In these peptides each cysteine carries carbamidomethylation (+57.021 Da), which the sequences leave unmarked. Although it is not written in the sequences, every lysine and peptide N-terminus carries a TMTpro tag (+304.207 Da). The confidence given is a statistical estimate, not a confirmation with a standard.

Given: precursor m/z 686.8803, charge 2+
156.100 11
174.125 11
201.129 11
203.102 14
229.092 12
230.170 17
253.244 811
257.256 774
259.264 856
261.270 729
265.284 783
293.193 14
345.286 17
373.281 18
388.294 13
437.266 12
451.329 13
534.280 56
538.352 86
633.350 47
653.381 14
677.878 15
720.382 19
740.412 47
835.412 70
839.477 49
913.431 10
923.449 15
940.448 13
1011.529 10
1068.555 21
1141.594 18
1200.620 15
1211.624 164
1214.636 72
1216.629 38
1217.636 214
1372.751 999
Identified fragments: 534.280 [b3+], 538.352 [y2+], 633.350 [b4+], 653.381 [y3+], 677.878 [precursor-H2O++], 720.382 [b5+], 740.412 [y4+], 835.412 [b6+], 839.477 [y5+], 1011.529 [y7+], 1372.751 [precursor+]
Call: GGDVSDSK - highly likely, 90%
Calculated monoisotopic mass: 1371.7491 Da
Precursor error: -2.2 ppm
Intensity explained: 23%
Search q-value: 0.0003
Observed mass: 1371.746 Da
Order not shown by the fragments: G2-D3, S7-K8

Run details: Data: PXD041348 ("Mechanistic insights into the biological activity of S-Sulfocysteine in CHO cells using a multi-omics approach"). Taxon: Cricetulus griseus. Recorded for this sample: run type: fraction series; strain: CHO-K1 GS; material: cells; extract: tryptic peptides, high pH reversed-phase fraction; fraction: fraction 1. enzyme=trypsin. Data were collected on timsTOF Pro.